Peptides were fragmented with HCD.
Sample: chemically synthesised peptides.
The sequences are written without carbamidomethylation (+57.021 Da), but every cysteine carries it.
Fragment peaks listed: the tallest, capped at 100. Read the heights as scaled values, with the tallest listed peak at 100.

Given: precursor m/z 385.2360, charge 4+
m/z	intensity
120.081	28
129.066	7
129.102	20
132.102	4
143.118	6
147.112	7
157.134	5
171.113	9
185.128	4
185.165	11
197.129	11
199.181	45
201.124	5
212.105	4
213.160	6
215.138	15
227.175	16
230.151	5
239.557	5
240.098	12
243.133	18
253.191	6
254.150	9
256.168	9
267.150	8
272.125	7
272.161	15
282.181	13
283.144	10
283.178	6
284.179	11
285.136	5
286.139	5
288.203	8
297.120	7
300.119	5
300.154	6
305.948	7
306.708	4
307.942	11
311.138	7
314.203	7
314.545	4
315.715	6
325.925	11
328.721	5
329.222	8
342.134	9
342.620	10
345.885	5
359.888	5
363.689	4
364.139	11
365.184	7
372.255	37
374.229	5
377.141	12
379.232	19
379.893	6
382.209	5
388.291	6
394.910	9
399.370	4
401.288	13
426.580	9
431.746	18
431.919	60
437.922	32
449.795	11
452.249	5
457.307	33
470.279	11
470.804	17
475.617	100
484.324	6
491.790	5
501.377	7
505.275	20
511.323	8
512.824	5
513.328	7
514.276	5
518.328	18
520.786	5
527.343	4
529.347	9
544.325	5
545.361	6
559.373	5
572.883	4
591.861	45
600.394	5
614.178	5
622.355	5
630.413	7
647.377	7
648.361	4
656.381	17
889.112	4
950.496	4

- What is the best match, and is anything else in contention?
  LLEFHIQKQLIR
Chance of being right: 0.99

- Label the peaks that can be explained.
  475.617 → y11+++
199.181 → a2
591.861 → y9++
437.922 → y10+++
120.081 → Imm-F
518.328 → y8++
656.381 → y10++
227.175 → b2
401.288 → y3
449.795 → y7++
529.347 → y4
394.910 → y9+++
288.203 → y2
329.222 → y5++
647.377 → y10-H2O++
345.885 → y8+++